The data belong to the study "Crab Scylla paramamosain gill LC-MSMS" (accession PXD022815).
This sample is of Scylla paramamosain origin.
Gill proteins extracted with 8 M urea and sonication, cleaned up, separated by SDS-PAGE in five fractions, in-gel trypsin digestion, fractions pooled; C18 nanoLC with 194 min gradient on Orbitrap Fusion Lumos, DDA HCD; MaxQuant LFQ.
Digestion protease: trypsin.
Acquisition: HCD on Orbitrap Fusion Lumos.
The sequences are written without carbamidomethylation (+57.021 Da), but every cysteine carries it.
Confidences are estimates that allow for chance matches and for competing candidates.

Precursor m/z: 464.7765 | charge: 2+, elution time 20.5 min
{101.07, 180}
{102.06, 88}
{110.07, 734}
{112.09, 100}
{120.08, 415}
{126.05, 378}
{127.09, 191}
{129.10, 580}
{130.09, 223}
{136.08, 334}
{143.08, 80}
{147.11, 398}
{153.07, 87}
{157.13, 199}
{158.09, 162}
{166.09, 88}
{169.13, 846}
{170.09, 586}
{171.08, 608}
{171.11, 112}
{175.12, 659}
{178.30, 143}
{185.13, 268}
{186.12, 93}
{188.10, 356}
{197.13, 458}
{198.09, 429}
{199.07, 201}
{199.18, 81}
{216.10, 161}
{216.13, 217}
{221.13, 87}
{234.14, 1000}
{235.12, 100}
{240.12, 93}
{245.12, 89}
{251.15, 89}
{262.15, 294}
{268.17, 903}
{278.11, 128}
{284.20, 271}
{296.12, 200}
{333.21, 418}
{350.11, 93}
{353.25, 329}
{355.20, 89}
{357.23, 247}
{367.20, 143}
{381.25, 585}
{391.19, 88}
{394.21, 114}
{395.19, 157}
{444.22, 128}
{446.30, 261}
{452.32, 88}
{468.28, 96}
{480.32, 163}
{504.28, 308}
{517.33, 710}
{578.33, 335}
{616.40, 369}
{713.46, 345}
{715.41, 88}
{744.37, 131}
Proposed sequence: QSPVALVSK
Est. probability: 99%
Formula: C41H73N11O13
Monoisotopic mass: 927.5389 Da
Source protein: Alpha-carbonic anhydrase domain-containing protein (O3P69_006337, A0AAW0U5N0)
Taxon: Scylla paramamosain
Measured neutral mass: 927.538 Da
Order not fixed by the main ion series: Q1-S2
Fragment assignments:
- a1, 101.07
- y1-H2O, 129.10
- y1-NH3, 130.09
- y1, 147.11
- a2, 188.10
- b2-H2O, 198.09
- b2-NH3, 199.07
- b2, 216.10
- y2-H2O, 216.13
- y2, 234.14
- int PVA, 268.17
- int VAL, 284.20
- b3-NH3, 296.12
- y3, 333.21
- int SPVA, 355.20
- y7++, 357.23
- int PVAL, 381.25
- b4-H2O, 394.21
- b4-NH3, 395.19
- y4, 446.30
- int PVALV, 480.32
- y5, 517.33
- b6-H2O, 578.33
- y6, 616.40
- y7, 713.46